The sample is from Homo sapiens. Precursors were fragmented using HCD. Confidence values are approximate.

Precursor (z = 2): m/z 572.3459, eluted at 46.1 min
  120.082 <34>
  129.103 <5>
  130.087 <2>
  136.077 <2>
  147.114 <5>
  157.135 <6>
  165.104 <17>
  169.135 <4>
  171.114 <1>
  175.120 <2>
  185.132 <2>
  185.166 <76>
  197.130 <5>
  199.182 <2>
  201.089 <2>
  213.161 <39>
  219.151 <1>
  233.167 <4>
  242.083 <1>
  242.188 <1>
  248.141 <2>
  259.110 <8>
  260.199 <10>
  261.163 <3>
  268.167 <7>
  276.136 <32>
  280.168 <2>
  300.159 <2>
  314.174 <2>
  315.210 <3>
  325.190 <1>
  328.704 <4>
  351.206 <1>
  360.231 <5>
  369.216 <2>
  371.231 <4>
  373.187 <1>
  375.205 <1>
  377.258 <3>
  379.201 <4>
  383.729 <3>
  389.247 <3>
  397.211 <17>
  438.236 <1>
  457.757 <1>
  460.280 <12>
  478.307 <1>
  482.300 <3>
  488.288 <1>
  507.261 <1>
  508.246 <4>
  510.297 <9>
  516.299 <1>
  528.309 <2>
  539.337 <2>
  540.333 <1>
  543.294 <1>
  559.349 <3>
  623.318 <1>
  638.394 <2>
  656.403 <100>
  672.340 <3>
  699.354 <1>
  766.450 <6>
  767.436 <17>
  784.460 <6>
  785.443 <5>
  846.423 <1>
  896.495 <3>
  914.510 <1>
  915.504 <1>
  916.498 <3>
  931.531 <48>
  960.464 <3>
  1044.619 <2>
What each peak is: 120.08 = imm. F, 129.10 = y1-H2O, 130.09 = y1-NH3, 147.11 = y1, 169.14 = PV-CO internal, 171.11 = VA internal, 185.17 = a2, 197.13 = PV internal, 201.09 = AE internal, 213.16 = b2, 233.17 = IF-CO internal, 242.19 = y2-H2O, 248.14 = FQ-CO internal, 260.20 = y2, 261.16 = IF internal, 268.17 = PVA internal, 276.14 = FQ internal, 300.16 = VAE internal, 314.17 = AEL internal, 325.19 = QPV internal, 328.70 = y6(2+), 360.23 = b3, 371.23 = y3-H2O, 373.19 = FQP internal, 383.73 = y7-H2O(2+), 397.21 = PVAE internal, 457.76 = y8-NH3(2+), 460.28 = y4, 488.29 = b4, 510.30 = PVAEL internal, 559.35 = y5, 638.39 = y6-H2O, 656.40 = y6, 766.45 = y7-H2O, 767.44 = y7-NH3, 784.46 = y7, 914.51 = y8-NH3, 931.53 = y8, 1044.62 = y9
Potential peptides: {"VIFQPVAELK": "99%"}
Molecular formula: C55H90N12O14 | Monoisotopic mass: 1142.6699 Da | Error: +6.4 ppm | Intensity explained: 83% | Backbone bonds with an ion: 8 of 9 | From protein: ATP-dependent 6-phosphofructokinase, platelet type (PFKP, Q01813) | Observed mass: 1142.677 Da